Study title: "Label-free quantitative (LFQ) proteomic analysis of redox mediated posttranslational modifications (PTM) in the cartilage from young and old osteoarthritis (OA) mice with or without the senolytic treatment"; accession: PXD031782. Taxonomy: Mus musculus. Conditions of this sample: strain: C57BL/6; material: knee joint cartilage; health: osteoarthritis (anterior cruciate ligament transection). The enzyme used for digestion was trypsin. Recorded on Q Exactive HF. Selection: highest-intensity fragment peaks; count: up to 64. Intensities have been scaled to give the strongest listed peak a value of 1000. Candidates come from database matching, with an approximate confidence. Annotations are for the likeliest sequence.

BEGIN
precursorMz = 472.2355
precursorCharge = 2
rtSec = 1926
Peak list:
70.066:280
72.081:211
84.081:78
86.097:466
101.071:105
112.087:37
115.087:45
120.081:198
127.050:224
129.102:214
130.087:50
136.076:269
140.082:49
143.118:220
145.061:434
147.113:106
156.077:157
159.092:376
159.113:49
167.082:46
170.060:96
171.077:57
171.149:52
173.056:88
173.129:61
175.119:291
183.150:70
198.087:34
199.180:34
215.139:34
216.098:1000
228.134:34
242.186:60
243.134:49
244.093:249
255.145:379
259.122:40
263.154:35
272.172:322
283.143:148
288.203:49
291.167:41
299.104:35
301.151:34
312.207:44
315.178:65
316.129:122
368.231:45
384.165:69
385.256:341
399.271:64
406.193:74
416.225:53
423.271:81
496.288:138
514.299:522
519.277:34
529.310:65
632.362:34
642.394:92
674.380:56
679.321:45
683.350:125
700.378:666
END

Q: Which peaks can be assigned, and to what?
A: {"70.066": "Imm-P", "86.097": "Imm-L/I", "112.087": "Imm-R-NH3", "145.061": "a1", "159.092": "Imm-W", "173.056": "b1", "175.119": "y1", "215.139": "EI-CO internal", "216.098": "a2", "243.134": "EI internal", "244.093": "b2", "255.145": "y2-NH3", "272.172": "y2", "316.129": "WE internal", "368.231": "y3-NH3", "385.256": "y3", "496.288": "y4-H2O", "514.299": "y4", "683.350": "y5-NH3", "700.378": "y5"}

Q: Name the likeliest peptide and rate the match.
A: [Carbamidomethyl]-DAWEIPR
Confidence: 0.90